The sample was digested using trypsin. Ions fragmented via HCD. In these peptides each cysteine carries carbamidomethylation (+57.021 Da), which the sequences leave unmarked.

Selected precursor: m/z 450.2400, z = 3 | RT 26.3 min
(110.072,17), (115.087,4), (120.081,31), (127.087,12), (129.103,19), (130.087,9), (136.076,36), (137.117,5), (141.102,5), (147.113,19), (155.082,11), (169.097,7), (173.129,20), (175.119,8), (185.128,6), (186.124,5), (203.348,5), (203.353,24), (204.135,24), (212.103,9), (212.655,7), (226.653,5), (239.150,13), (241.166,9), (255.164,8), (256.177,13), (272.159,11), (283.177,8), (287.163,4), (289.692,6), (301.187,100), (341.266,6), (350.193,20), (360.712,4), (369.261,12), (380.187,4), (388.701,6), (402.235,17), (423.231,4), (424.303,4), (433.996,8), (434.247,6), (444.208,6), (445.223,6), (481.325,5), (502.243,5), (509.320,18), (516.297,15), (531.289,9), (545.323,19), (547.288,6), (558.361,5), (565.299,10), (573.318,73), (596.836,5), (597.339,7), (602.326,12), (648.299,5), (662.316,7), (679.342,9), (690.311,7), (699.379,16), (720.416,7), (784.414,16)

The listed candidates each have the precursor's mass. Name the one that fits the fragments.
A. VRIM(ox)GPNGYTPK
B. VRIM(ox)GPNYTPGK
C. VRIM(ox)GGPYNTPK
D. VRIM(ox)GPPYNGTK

Option B, VRIM(ox)GPNYTPGK. b and y ions matched: 10 for A, 13 for B, 7 for C and 8 for D.

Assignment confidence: confident, 99%
Interpreted peaks:
301.187	y3
573.318	b5
136.076	immonium Y
120.081	b2-NH3(2+)
204.135	y2
147.113	y1
129.103	y1-H2O
545.323	a5
509.320	b5-CH4SO
402.235	y4
784.414	b7
516.297	b4
256.177	b2
239.150	b2-NH3
127.087	internal GP-CO
369.261	b3
155.082	internal GP
565.299	y5
679.342	y6
130.087	y1-NH3
212.103	internal PN
283.177	y3-H2O
720.416	b7-CH4SO
662.316	y6-NH3
341.266	a3
388.701	y7(2+)
547.288	y5-H2O
186.124	y2-H2O
380.187	y7-NH3(2+)
287.163	b5(2+)